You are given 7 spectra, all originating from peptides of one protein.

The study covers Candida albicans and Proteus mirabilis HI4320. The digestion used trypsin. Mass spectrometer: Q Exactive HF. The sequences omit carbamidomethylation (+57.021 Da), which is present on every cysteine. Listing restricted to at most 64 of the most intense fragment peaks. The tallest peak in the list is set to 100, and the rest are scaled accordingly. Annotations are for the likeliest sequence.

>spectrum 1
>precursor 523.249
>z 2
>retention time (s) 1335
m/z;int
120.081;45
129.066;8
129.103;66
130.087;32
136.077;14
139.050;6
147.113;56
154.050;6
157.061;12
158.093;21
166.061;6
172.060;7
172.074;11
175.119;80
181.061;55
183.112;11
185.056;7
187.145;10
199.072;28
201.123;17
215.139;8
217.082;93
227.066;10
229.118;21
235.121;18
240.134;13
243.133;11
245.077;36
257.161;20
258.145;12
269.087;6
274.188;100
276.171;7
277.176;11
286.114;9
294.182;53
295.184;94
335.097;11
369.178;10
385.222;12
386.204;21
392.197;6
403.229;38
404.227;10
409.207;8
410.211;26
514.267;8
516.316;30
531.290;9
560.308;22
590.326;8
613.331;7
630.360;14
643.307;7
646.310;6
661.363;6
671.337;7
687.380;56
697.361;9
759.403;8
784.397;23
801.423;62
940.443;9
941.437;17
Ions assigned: 175.119 -> y1; 274.188 -> y2; 403.229 -> y3; 516.316 -> y4; 630.360 -> y5; 687.380 -> y6; 801.423 -> y7; 245.077 -> b2; 158.093 -> y1-NH3; 257.161 -> y2-NH3; 385.222 -> y3-H2O; 386.204 -> y3-NH3; 613.331 -> y5-NH3; 784.397 -> y7-NH3; 227.066 -> b2-H2O; 217.082 -> a2; 201.123 -> int(EV-CO); 215.139 -> int(LE-CO); 229.118 -> int(EV); 243.133 -> int(LE); 286.114 -> int(NGN)
Rank 1: DENGNLEVR
Match probability: 99%
Other possibilities: -

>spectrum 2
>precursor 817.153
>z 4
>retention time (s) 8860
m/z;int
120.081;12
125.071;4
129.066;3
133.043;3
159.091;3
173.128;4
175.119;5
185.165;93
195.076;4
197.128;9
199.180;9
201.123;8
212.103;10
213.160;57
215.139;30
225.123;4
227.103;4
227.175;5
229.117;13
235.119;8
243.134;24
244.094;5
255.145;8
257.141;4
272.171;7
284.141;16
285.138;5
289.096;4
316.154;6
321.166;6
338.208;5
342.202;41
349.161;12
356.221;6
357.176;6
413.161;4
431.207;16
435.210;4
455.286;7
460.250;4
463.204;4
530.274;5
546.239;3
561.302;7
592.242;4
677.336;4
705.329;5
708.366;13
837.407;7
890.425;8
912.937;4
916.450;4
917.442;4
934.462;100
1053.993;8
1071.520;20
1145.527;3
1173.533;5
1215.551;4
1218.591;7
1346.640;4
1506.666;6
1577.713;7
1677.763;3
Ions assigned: 175.119 -> y1; 272.171 -> y2; 460.250 -> y4; 561.302 -> y5; 708.366 -> y6; 837.407 -> y7; 934.462 -> y8; 1071.520 -> y9; 1218.591 -> y10; 1346.640 -> y11; 1506.666 -> y12; 1577.713 -> y13; 1053.993 -> y17++; 213.160 -> b2; 342.202 -> b3; 455.286 -> b4; 255.145 -> y2-NH3; 916.450 -> y8-H2O; 917.442 -> y8-NH3; 185.165 -> a2; 199.180 -> int(II-CO); 201.123 -> int(VE-CO); 212.103 -> int(NP); 215.139 -> int(EI-CO); 225.123 -> int(EI-H2O); 227.103 -> int(PE); 227.175 -> int(II); 229.117 -> int(VE); 235.119 -> int(HP); 243.134 -> int(EI); 244.094 -> int(EN); 284.141 -> int(PW); 289.096 -> int(CQ); 338.208 -> int(EII-H2O); 349.161 -> int(PNH); 356.221 -> int(EII); 357.176 -> int(IEN); 431.207 -> int(PWF); 463.204 -> int(NPNH); 530.274 -> int(PWFV); 120.081 -> immonium F; 133.043 -> immonium C(cam); 159.091 -> immonium W
Rank 1: LVEIIENPNHPWFVACQFHPEFTSTPR
Match probability: 99%
Other possibilities: -

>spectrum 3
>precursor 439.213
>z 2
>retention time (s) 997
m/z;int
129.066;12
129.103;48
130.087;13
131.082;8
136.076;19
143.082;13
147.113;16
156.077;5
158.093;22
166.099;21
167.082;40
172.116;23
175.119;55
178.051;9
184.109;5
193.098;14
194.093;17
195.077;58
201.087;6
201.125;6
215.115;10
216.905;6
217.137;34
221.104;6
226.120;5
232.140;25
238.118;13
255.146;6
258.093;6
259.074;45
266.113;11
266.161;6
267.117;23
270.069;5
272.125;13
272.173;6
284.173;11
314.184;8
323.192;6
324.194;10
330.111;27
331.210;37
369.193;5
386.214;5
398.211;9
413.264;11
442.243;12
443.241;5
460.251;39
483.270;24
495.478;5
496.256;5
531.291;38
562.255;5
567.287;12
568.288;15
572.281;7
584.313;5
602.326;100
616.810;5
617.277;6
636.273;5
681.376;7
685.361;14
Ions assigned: 175.119 -> y1; 232.140 -> y2; 331.210 -> y3; 460.251 -> y4; 531.291 -> y5; 602.326 -> y6; 158.093 -> y1-NH3; 215.115 -> y2-NH3; 314.184 -> y3-NH3; 442.243 -> y4-H2O; 584.313 -> y6-H2O; 685.361 -> y7-CH4SO; 258.093 -> b2-H2O; 259.074 -> b2-NH3; 330.111 -> b3-NH3; 143.082 -> int(AA); 201.087 -> int(AE); 272.125 -> int(AAE)
Rank 1: QM[Oxidation]AAEVGR
Match probability: 99%
Other possibilities: -

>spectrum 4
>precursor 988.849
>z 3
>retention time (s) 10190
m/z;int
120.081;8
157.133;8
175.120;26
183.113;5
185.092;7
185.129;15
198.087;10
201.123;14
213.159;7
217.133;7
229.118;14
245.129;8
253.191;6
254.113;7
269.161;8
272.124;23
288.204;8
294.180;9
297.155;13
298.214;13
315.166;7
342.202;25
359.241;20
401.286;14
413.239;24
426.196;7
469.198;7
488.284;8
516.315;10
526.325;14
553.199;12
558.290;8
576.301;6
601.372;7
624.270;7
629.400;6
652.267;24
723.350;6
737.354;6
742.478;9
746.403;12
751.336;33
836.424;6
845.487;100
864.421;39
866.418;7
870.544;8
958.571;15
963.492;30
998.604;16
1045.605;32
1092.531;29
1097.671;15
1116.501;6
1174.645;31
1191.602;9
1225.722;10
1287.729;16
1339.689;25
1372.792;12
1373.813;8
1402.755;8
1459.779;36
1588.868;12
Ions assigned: 175.120 -> y1; 288.204 -> y2; 359.241 -> y3; 488.284 -> y4; 601.372 -> y5; 845.487 -> y7; 958.571 -> y8; 1045.605 -> y9; 1174.645 -> y10; 1287.729 -> y11; 1402.755 -> y12; 1459.779 -> y13; 553.199 -> b6; 652.267 -> b7; 751.336 -> b8; 864.421 -> b9; 963.492 -> b10; 1092.531 -> b11; 1191.602 -> b12; 624.270 -> a7; 836.424 -> a9; 157.133 -> int(AI-CO); 183.113 -> int(TV-H2O); 185.129 -> int(AI); 201.123 -> int(TV); 213.159 -> int(VL); 217.133 -> int(PF-CO); 229.118 -> int(VE); 245.129 -> int(PF); 272.124 -> int(VGD); 315.166 -> int(VGGT); 342.202 -> int(LVE); 558.290 -> int(PFLEA); 120.081 -> immonium F
Rank 1: GGEGHDVVLVEVGGTVGDIESLPFLEAIR
Match probability: 99%
Other possibilities: -
Probably mixed in: TTSVSEFQVQQLLDILR (2+, m/z 989.04): 401.286 -> y3; 516.315 -> y4; 629.400 -> y5; 742.478 -> y6; 870.544 -> y7; 998.604 -> y8; 1097.671 -> y9; 1225.722 -> y10; 1372.792 -> y11; 1588.868 -> y13

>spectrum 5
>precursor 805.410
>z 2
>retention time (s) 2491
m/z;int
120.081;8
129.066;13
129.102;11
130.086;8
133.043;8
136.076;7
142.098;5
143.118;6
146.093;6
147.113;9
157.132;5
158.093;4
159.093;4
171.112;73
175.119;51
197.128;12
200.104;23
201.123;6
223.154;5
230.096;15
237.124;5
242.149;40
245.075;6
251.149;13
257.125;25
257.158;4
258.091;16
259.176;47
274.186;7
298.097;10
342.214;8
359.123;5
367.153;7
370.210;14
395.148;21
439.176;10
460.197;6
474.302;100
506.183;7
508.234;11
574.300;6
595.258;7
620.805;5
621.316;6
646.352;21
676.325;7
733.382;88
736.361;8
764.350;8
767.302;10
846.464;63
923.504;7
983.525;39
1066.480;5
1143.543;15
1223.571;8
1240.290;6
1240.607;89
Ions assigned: 175.119 -> y1; 274.186 -> y2; 474.302 -> y4; 646.352 -> y6; 733.382 -> y7; 846.464 -> y8; 983.525 -> y9; 1240.607 -> y11; 620.805 -> y11++; 171.112 -> b2; 242.149 -> b3; 370.210 -> b4; 764.350 -> b7; 158.093 -> y1-NH3; 257.158 -> y2-NH3; 676.325 -> y12-NH3++; 143.118 -> a2; 342.214 -> a4; 129.066 -> int(GA); 200.104 -> int(AQ); 201.123 -> int(LS); 223.154 -> int(HL-CO); 230.096 -> int(PC-CO); 251.149 -> int(HL); 257.125 -> int(GAQ); 258.091 -> int(PC); 298.097 -> int(CH); 395.148 -> int(PCH); 508.234 -> int(PCHL); 133.043 -> immonium C(cam)
Rank 1: LGAQPCHLSGDSLVR
Match probability: 99%
Other possibilities: -

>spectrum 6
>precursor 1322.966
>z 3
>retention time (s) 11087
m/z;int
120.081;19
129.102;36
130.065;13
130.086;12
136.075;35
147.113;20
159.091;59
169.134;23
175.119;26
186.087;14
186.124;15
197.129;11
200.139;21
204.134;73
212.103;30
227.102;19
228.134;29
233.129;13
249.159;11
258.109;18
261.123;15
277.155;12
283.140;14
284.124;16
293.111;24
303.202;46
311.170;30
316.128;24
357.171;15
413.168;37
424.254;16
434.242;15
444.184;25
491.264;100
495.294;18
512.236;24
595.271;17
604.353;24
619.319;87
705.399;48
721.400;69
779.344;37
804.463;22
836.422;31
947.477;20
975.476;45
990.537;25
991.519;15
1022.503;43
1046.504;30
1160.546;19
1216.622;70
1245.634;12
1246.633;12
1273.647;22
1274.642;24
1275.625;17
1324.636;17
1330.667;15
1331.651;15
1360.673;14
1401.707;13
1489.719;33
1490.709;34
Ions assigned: 147.113 -> y1; 204.134 -> y2; 303.202 -> y3; 434.242 -> y4; 491.264 -> y5; 604.353 -> y6; 705.399 -> y7; 804.463 -> y8; 990.537 -> y10; 1216.622 -> y12; 1330.667 -> y13; 1401.707 -> y14; 619.319 -> b5; 779.344 -> b6; 975.476 -> b8; 1046.504 -> b9; 1160.546 -> b10; 1273.647 -> b11; 1360.673 -> b12; 1489.719 -> b13; 129.102 -> y1-H2O; 130.086 -> y1-NH3; 186.124 -> y2-H2O; 947.477 -> a8; 1245.634 -> a11; 169.134 -> int(PV-CO); 186.087 -> int(AN); 197.129 -> int(PV); 200.139 -> int(NL-CO); 212.103 -> int(NP); 227.102 -> int(PE); 228.134 -> int(NL); 249.159 -> int(IY-CO); 258.109 -> int(EQ); 277.155 -> int(IY); 283.140 -> int(ANP); 284.124 -> int(PEG); 293.111 -> int(YE); 316.128 -> int(EW); 413.168 -> int(PEGE); 444.184 -> int(WEQ); 495.294 -> int(PVANL); 512.236 -> int(PEGEV); 120.081 -> immonium F; 136.075 -> immonium Y; 159.091 -> immonium W; 1246.633 -> a11 13C; 1274.642 -> b11 13C; 1490.709 -> b13 13C
Rank 1: RFSLDCPVANLSEWEQVIYEEANPEGEVTIGMVGK
Match probability: 99%
Other possibilities: -

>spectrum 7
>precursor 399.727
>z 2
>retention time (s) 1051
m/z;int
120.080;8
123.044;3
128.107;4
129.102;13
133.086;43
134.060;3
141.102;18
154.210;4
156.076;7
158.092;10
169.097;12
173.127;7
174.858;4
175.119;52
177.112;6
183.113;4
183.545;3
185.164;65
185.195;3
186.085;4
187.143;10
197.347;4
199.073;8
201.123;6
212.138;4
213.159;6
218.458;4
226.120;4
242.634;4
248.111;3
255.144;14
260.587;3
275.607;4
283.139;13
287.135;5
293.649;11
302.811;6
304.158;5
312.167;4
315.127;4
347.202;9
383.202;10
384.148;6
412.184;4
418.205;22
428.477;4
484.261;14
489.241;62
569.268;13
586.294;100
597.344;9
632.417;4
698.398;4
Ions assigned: 175.119 -> y1; 304.158 -> y2; 418.205 -> y3; 489.241 -> y4; 586.294 -> y5; 293.649 -> y5++; 213.159 -> b2; 158.092 -> y1-NH3; 287.135 -> y2-NH3; 569.268 -> y5-NH3; 185.164 -> a2; 141.102 -> int(PA-CO); 169.097 -> int(PA); 186.085 -> int(AN); 283.139 -> int(PAN); 315.127 -> int(ANE); 412.184 -> int(PANE)
Rank 1: VIPANER
Match probability: 99%
Other possibilities: -

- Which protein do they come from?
  CTP synthase (pyrG, B4EUF6, Proteus mirabilis).

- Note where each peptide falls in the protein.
  GGEGHDVVLVEVGGTVGDIESLPFLEAIR (130-158), QMAAEVGR (159-166), VIPANER (215-221), RFSLDCPVANLSEWEQVIYEEANPEGEVTIGMVGK (263-297), DENGNLEVR (421-429), LGAQPCHLSGDSLVR (441-455), LVEIIENPNHPWFVACQFHPEFTSTPR (497-523).

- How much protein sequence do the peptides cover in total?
  Together they cover 130 out of 545 residues (24%).